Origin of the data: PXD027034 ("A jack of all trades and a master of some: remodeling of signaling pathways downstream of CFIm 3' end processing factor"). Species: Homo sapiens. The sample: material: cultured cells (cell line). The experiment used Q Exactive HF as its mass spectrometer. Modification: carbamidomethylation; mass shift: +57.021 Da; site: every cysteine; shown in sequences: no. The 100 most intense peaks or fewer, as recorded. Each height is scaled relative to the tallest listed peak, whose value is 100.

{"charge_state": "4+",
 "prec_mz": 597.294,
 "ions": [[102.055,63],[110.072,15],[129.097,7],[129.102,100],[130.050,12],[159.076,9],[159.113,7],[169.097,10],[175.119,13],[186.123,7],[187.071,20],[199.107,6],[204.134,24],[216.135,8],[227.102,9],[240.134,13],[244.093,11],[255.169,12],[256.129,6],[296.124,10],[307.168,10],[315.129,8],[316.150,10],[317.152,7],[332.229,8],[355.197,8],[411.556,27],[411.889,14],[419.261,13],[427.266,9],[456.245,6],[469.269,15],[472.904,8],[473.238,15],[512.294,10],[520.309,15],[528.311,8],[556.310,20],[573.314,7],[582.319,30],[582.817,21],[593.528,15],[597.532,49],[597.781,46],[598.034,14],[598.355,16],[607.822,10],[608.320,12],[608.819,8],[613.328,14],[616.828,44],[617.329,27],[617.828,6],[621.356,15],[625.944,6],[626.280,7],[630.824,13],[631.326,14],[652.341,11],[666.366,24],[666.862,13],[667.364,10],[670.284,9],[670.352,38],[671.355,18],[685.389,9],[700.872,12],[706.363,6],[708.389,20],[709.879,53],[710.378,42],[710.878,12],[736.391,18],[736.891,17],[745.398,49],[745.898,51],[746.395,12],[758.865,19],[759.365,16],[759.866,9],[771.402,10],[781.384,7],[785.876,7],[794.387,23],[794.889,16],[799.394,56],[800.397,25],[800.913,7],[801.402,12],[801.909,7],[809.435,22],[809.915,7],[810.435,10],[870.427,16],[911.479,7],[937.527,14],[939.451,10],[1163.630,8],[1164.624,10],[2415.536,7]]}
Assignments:
204.134	y2
332.229	y3
419.261	y4
520.309	y5
621.356	y6
708.389	y7
809.435	y8
937.527	y9
469.269	y9++
1163.630	y11
582.319	y11++
758.865	y14++
794.387	y15++
427.266	b5
556.310	b6
613.328	b7
307.168	b7++
670.352	b8
799.394	b9
870.427	b10
129.102	y1-H2O
186.123	y2-H2O
573.314	y11-H2O++
616.828	y12-H3PO4++
666.366	y13-H3PO4++
709.879	y14-H3PO4++
745.398	y15-H3PO4++
785.876	y15-NH3++
809.915	y16-H3PO4++
652.341	b8-H2O
781.384	b9-H2O
939.451	b11-H2O
528.311	a6
771.402	a9
159.076	int(AS)
187.071	int(GE)
199.107	int(PE-CO)
216.135	int(SK)
227.102	int(PE)
244.093	int(GEG)
315.129	int(GAGE)
355.197	int(PEK)
456.245	int(PEKT)
102.055	E immonium
582.817	y11++ isotope
617.329	y12-H3PO4++ isotope
617.828	y12-H3PO4++ 2nd isotope
666.862	y13-H3PO4++ isotope
667.364	y13-H3PO4++ 2nd isotope
671.355	b8 isotope
710.378	y14-H3PO4++ isotope
710.878	y14-H3PO4++ 2nd isotope
745.898	y15-H3PO4++ isotope
746.395	y15-H3PO4++ 2nd isotope
759.365	y14++ isotope
759.866	y14++ 2nd isotope
794.889	y15++ isotope
800.397	b9 isotope
801.402	b9 2nd isotope
810.435	y8 isotope
1164.624	y11 isotope
Candidate: KLGAGEGGEASVS[Phospho]PEKTSTTSKGK - 0.99
PTMs: phosphorylation on S13 | Formula: C95H165N28O41P | Share of listed intensity explained: 70% | Bonds covered: 15 of 23 | Protein: Treacle protein (TCOF1, Q13428) | Protein positions: 1366-1389